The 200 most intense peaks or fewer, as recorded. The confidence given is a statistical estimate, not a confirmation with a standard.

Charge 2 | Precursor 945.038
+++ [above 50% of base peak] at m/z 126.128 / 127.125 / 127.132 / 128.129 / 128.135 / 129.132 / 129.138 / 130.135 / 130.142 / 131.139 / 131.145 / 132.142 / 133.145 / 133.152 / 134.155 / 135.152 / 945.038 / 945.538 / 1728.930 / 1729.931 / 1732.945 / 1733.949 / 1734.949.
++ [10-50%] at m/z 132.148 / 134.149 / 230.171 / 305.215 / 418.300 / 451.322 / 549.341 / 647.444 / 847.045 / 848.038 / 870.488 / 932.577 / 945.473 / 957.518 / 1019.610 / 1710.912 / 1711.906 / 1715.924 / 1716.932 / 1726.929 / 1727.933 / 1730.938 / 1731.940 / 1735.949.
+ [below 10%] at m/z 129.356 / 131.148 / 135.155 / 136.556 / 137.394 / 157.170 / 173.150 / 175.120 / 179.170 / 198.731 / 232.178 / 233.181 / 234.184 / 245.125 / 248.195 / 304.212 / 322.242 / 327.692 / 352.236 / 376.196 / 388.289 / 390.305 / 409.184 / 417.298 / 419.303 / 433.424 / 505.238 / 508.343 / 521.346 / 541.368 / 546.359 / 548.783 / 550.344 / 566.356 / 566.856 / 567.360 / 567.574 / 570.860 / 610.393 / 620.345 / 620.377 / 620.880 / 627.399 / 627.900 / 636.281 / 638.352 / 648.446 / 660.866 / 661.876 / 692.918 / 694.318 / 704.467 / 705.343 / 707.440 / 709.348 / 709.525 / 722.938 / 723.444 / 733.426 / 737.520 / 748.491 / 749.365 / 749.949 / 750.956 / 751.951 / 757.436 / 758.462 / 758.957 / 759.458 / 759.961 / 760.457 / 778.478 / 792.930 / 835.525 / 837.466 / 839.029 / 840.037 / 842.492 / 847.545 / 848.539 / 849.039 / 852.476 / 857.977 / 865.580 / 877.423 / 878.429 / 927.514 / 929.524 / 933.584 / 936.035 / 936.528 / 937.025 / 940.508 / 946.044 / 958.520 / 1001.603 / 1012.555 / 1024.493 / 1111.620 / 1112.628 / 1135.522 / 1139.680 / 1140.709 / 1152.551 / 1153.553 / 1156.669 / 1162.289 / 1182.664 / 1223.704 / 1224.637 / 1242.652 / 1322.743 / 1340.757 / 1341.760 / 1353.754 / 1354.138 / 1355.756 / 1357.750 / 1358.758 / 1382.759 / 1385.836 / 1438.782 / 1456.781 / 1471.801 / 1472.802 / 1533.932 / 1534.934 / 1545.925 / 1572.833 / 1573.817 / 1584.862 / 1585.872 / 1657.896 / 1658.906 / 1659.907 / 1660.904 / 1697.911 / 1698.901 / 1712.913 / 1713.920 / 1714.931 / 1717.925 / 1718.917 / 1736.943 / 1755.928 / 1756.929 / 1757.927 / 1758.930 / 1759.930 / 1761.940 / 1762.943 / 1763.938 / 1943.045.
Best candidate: (+304.21)-K(+304.21)QFQLMENSR
Certainty: 0.90
Alternative assignments: nothing close
PTMs: a TMTpro tag on the N-terminus and a TMTpro tag on K1
Elemental formula: C70[13C]14H139N19[15N]4O23S
Theoretical neutral mass: 1888.0486 Da
Share of listed intensity explained: 56%
Bonds covered: 8 of 9
Taxon: Mus musculus
Precursor neutral mass: 1888.061 Da
Residues whose order the peaks leave open: N8-S9
Labelled peaks: reporter ion = 126.13, reporter ion = 127.13, reporter ion = 127.13, reporter ion = 128.13, reporter ion = 128.14, reporter ion = 129.13, reporter ion = 129.14, reporter ion = 130.14, reporter ion = 130.14, reporter ion = 131.14, reporter ion = 131.15, reporter ion = 131.15, reporter ion = 132.14, reporter ion = 132.15, reporter ion = 133.15, reporter ion = 133.15, reporter ion = 134.15, reporter ion = 134.16, reporter ion = 135.15, reporter ion = 135.16, y1 = 175.12, y2-17 = 245.13, tag ion = 305.22, y3 = 376.20, y4 = 505.24, b5^2+ = 627.40, b5^2+ isotope = 627.90, y5 = 636.28, b6^2+ = 692.92, a1 = 709.53, b1 = 737.52, y6 = 749.37, b7^2+ = 757.44, b9^2+ = 857.98, b2 = 865.58, y7 = 877.42, y7 isotope = 878.43, precursor-18^2+ = 936.04, precursor-17^2+ = 936.53, precursor-17^2+ isotope = 937.03, precursor^2+ = 945.04, precursor^2+ isotope = 945.54, precursor^2+ 2nd isotope = 946.04, y8 = 1024.49, y9-17 = 1135.52, b4 = 1140.71, y9 = 1152.55, y9 isotope = 1153.55, b9-17 = 1697.91, b9-17 isotope = 1698.90

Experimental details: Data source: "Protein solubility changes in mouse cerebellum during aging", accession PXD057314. The sample is from Mus musculus. Recorded for this sample: run type: fraction series; material: cerebellum; fraction: 20. Digestion was done with trypsin. Instrument: Orbitrap Exploris 480, HCD.